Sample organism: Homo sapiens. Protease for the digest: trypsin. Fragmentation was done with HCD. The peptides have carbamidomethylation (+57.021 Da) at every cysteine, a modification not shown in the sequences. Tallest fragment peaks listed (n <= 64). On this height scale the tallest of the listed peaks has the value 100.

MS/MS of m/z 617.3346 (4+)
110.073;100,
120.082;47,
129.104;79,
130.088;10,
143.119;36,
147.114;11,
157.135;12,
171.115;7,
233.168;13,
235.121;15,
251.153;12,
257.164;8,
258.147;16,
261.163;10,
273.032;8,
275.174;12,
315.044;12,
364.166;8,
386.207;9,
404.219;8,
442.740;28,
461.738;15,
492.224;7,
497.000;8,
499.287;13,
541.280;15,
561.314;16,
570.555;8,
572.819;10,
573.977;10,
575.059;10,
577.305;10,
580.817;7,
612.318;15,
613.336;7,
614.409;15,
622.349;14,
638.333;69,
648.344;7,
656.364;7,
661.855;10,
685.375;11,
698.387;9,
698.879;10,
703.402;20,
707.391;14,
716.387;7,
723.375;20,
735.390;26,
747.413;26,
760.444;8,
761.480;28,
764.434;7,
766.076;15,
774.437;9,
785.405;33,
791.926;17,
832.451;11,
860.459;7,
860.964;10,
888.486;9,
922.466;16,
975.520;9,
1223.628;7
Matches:
  GLKSN[Deamidated]FVHLFVSTLHFPHEQK	secure
Mods: deamidation on N5
Chemical formula: C116H172N30O30
Calculated monoisotopic mass: 2465.2856 Da
Organism: Homo sapiens
Precursor neutral mass: 2465.309 Da
Ion assignments: 110.073 -> imm. H, 129.104 -> y1-H2O, 638.333 -> y5, 120.082 -> imm. F, 143.119 -> a2, 785.405 -> y6, 442.740 -> b8^2+, 735.390 -> y12^2+, 747.413 -> b7, 723.375 -> y18^3+, 791.926 -> y13^2+, 561.314 -> b15^3+, 922.466 -> y7, 258.147 -> y2-NH3, 766.076 -> y19^3+, 461.738 -> y7^2+, 235.121 -> int(PH), 541.280 -> y4, 612.318 -> y10^2+, 622.349 -> b11^2+, 707.391 -> b13-H2O^2+, 499.287 -> b9^2+, 233.168 -> int(LF-CO), 275.174 -> y2, 251.153 -> int(HL), 147.114 -> y1, 832.451 -> b15-H2O^2+, 661.855 -> y11^2+, 130.088 -> y1-NH3, 860.964 -> y14^2+ M+1, 573.977 -> y14^3+, 261.163 -> int(LF), 572.819 -> b10^2+, 386.207 -> y3-H2O, 257.164 -> y2-H2O, 404.219 -> y3, 364.166 -> int(PHE), 860.459 -> y14^2+, 716.387 -> b13^2+, 492.224 -> int(PHEQ), 171.115 -> b2, 648.344 -> b6, 1223.628 -> y10